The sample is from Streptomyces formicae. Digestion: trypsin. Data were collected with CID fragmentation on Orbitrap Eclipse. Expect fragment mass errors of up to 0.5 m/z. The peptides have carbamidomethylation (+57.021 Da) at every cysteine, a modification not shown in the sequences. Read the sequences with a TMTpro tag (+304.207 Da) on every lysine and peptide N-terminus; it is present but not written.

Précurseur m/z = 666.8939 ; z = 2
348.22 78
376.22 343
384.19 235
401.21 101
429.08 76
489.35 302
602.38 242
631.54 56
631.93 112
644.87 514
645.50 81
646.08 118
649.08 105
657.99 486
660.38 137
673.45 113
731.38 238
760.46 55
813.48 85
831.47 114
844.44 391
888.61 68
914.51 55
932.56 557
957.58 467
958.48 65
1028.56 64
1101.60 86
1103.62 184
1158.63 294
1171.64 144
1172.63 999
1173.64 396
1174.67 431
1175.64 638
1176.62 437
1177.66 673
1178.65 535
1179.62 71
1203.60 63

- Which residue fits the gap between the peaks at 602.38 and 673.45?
  Gap of 71.07 observed, consistent with residue mass 71.04 for alanine (A).

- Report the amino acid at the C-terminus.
  Arginine, R.

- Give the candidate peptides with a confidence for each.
  AILASATPER, 0.99

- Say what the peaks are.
  348.22 a1; 376.22 b1; 384.19 y3-NH3; 401.21 y3; 489.35 b2; 602.38 b3; 645.50 a4; 657.99 prec-H2O++; 660.38 y6; 673.45 b4; 731.38 y7; 760.46 b5; 813.48 b6-H2O; 831.47 b6; 844.44 y8; 914.51 b7-H2O; 932.56 b7; 957.58 y9; 958.48 y9 isotope; 1158.63 b9

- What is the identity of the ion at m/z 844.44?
  Peak at m/z 844.44, assigned y8: the last 8 residues (LASATPER), charge 1+.

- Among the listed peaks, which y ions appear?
  y3, y6, y7, y8 and y9.

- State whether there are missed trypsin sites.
  No missed cleavages.